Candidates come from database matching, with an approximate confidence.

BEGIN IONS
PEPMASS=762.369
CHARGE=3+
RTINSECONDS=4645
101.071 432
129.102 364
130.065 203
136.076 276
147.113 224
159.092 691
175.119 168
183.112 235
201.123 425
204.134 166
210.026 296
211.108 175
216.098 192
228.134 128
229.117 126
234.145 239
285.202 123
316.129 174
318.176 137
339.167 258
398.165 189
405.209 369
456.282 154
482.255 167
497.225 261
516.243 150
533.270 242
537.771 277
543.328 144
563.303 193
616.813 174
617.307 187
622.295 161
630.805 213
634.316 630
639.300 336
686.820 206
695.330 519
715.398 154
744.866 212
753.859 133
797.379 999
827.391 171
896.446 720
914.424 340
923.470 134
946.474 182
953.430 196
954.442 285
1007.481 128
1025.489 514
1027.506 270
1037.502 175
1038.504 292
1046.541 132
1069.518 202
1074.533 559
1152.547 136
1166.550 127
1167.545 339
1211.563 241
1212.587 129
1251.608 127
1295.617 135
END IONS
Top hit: KRPDFASSGQWEVYTQSNGK (confidence 99%)
PTMs: none; Elemental formula: C100H149N29O33; Explained intensity: 60%; Cleavages seen: 12 of 19; Protein match: Dimethylaniline monooxygenase [N-oxide-forming] 2 (Fmo2, Q8K2I3); Organism: Mus musculus; Residues whose order the peaks leave open: K1-R2, P3-G9
Fragment assignments: 101.071 Imm-Q; 129.102 y1-H2O; 136.076 Imm-Y; 147.113 y1; 159.092 Imm-W; 201.123 internal EV-CO; 204.134 y2; 211.108 internal EV-H2O; 216.098 internal QS; 229.117 internal EV; 285.202 b2; 316.129 internal WE; 318.176 y3; 405.209 y4; 516.243 y5-NH3; 533.270 y5; 537.771 b10++; 622.295 b11-NH3++; 630.805 b11++; 634.316 y6; 686.820 b12-NH3++; 695.330 b12++; 744.866 b13++; 797.379 y7; 896.446 y8; 946.474 b9; 1007.481 y9-H2O; 1025.489 y9; 1046.541 a10; 1074.533 b10; 1211.563 y10

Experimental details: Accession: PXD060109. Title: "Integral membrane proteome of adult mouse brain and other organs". Origin (species): Mus musculus. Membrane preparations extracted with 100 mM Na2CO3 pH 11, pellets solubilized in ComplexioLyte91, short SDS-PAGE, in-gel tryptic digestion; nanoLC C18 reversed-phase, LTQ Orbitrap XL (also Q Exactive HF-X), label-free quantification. Sample conditions: genotype: wild type; material: kidney; extract: integral membrane fraction (carbonate-extracted); time: adult. For digestion, trypsin was used.